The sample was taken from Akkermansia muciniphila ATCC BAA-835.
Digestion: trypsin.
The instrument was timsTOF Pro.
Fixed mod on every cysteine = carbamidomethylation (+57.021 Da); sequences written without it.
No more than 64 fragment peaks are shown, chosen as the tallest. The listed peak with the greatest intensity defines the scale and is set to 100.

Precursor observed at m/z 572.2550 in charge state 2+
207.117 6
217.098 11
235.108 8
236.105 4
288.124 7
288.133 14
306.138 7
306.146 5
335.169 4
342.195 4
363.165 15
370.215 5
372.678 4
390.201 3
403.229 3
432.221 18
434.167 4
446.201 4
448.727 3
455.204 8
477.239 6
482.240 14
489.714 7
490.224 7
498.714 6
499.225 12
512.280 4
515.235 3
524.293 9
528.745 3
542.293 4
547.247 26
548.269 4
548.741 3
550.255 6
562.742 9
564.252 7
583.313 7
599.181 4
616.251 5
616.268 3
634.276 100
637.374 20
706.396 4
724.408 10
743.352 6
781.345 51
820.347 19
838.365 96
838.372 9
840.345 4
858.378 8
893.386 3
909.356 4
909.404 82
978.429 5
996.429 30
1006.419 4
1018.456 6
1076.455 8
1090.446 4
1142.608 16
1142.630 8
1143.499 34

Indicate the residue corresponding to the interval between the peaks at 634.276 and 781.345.
That is a gap of 147.069, so it matches phenylalanine (F) (residue mass 147.068).

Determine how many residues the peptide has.
It contains 10 residues.

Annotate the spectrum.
[(432.221, "y3 +QER"), (547.247, "y4 +D"), (634.276, "y5 +S"), (781.345, "y6 +F"), (838.372, "y7 +G"), (909.404, "y8 +A"), (455.204, "y8²⁺"), (996.429, "y9 +S"), (498.714, "y9²⁺"), (235.108, "b2 +FS"), (306.146, "b3 +A"), (363.165, "b4 +G"), (840.345, "b8"), (616.268, "y5-H2O"), (820.347, "y7-H2O"), (446.201, "y8-H2O²⁺"), (978.429, "y9-H2O"), (489.714, "y9-H2O²⁺"), (217.098, "b2-H2O"), (288.133, "b3-H2O"), (335.169, "a4"), (1143.499, "p")]

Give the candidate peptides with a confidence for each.
FSAGFSDQER (firm)
Probably co-isolated: VRNPGLSMDCADHLK [z=3] - b3 370.215, y4 512.280, b5 524.293, b6 637.374, b7 724.408, y6 743.352, y7 858.378